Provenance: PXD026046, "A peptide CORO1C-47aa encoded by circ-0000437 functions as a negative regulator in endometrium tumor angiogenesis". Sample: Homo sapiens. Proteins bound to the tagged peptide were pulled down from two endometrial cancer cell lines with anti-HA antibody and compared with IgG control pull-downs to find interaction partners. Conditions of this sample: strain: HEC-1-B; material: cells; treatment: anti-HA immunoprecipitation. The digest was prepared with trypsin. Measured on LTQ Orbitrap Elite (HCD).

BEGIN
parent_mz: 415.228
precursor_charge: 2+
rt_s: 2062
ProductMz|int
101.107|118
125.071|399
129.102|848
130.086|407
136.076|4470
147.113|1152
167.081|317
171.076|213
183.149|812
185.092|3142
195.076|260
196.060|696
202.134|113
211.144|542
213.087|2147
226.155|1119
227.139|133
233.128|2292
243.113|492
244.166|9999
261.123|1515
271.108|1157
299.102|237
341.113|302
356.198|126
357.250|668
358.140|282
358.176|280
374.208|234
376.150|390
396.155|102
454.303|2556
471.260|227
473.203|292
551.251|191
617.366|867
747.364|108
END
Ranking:
#1 VEM[Oxidation]PLPK (high, 98%)
Modified residues: oxidation on M3 | Molecular formula: C37H64N8O11S | Matched intensity: 50% | Backbone bonds with an ion: 4 of 6 | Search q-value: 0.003 | Protein match: Nucleoprotein TPR (TPR, P12270) | Residues: 1851-1857 | Species: Homo sapiens | Measured neutral mass: 828.441 Da | Residues the ladder does not order: V1-M3
Annotation:
mz,ion
101.107,imm(K)
129.102,y1-H2O
130.086,y1-NH3
147.113,y1
183.149,int PL-CO
211.144,int PL
226.155,y2-H2O
227.139,y2-NH3
244.166,y2
357.250,y3
358.140,b3-H2O
358.176,int M[Oxidation]PL
376.150,b3
454.303,y4
473.203,b4